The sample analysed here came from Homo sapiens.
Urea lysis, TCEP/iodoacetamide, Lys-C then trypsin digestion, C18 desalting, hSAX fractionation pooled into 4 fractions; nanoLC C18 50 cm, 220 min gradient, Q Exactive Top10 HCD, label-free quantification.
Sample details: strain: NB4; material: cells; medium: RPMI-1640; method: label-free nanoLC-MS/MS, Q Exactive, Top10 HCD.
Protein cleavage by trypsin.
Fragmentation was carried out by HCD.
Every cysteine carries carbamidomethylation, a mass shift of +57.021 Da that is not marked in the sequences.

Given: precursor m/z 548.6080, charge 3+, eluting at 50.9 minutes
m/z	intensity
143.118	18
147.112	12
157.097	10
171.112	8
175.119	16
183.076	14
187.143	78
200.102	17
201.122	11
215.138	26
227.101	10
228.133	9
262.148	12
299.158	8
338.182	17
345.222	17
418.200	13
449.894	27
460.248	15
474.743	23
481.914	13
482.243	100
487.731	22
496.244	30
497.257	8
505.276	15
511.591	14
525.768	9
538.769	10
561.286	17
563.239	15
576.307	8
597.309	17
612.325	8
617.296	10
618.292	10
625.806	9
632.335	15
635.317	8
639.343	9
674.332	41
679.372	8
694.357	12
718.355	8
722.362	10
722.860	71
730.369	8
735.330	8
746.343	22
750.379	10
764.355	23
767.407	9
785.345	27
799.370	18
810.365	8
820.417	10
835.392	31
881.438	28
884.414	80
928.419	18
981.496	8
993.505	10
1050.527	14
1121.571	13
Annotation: 175.12 y1 +R; 345.22 y3 +LG; 460.25 y4 +D; 597.31 y5 +H; 299.16 y5++; 767.41 y7 +GL; 993.51 y9 +PQ[Deamidated]; 497.26 y9++; 1050.53 y10 +G; 525.77 y10++; 1121.57 y11 +A; 561.29 y11++; 625.81 y12++ +E; 674.33 y13++ +P; 449.89 y13+++; 722.86 y14++ +P; 482.24 y14+++; 200.10 b2 +AQ; 750.38 y7-NH3; 617.30 y12-NH3++; 183.08 b2-NH3
Candidates:
#1 AQPPEAGPQ[Deamidated]GLHDLGR 0.99
Monoisotopic mass: 1642.8063 Da
Intensity explained: 38%
Cleavages seen: 11 of 15
Protein's organism: Homo sapiens
Residues the ladder does not order: A1-Q2, P8-Q9, G10-L11, L14-G15